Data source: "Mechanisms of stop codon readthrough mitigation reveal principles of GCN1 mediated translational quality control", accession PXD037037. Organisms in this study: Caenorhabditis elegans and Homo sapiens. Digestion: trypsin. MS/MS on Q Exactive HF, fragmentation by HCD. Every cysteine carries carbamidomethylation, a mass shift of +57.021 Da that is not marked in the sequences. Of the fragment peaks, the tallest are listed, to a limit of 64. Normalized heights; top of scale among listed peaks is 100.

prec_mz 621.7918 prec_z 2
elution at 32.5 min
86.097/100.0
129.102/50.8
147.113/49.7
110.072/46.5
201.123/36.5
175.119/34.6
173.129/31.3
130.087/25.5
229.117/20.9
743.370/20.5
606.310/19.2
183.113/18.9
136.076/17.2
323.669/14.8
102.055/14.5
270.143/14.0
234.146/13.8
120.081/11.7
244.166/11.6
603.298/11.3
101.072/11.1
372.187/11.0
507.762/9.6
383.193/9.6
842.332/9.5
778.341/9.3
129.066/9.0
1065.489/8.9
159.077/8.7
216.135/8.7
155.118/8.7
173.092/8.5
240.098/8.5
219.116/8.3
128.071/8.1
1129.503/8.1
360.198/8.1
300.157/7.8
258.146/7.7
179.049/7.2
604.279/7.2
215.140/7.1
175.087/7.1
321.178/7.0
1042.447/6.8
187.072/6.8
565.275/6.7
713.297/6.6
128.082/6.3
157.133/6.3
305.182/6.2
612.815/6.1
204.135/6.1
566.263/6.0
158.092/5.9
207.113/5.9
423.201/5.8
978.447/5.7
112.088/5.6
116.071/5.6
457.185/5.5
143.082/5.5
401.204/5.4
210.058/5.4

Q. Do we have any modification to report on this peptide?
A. Yes, this peptide carries oxidation on M6.

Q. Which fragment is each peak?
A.
- imm(L/I), 86.097
- imm(E), 102.055
- y1-H2O, 129.102
- y1-NH3, 130.087
- y1, 147.113
- a2, 173.129
- b2-H2O, 183.113
- b2, 201.123
- y2-H2O, 216.135
- y2, 234.146
- b3-H2O, 270.143
- y3, 305.182
- y5, 566.263
- y6, 713.297
- y7-CH4SO, 778.341
- y7, 842.332
- y9, 1042.447
- y10-CH4SO, 1065.489
- y10, 1129.503

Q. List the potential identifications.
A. ISSIEM[+15.9949]TCASK
Conf.: confident, 99%
Probably mixed in: LDATVHGEVSSK, 2+, precursor 621.82. Ions: b2 229.117, b3 300.157, y3 321.178, b4 401.204, y6 606.310, y7 743.370